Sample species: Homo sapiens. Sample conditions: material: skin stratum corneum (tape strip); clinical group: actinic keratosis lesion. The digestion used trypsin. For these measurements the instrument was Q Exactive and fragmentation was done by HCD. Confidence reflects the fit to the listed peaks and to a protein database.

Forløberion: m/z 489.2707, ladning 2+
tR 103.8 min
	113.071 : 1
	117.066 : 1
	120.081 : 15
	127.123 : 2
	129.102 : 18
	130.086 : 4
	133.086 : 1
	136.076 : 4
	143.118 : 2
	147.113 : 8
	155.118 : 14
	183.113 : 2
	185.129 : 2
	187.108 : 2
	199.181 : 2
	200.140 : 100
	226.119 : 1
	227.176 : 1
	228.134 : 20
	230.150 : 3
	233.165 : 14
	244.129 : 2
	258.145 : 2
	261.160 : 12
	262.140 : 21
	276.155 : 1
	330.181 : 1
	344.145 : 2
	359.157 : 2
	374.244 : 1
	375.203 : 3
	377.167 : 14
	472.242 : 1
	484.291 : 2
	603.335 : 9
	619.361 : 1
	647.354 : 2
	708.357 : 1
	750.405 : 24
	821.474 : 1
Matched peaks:
| m/z | ion |
|---|---|
| 147.11 | y1 |
| 262.14 | y2 |
| 377.17 | y3 |
| 603.34 | y5 |
| 750.41 | y6 |
| 228.13 | b2 |
| 375.20 | b3 |
| 129.10 | y1-H2O |
| 130.09 | y1-NH3 |
| 244.13 | y2-H2O |
| 359.16 | y3-H2O |
| 472.24 | y4-H2O |
| 200.14 | a2 |
| 199.18 | internal II-CO |
| 227.18 | internal II |
| 233.17 | internal LF-CO |
| 261.16 | internal LF |
| 344.15 | internal IDD |
| 374.24 | internal LFI |
| 120.08 | imm(F) |
Proposed sequence: [Carbamidomethyl]-GLFIIDDK
Chance of being right: 0.70
Runners-up: something else, 0.30
Measured neutral mass: 976.527 Da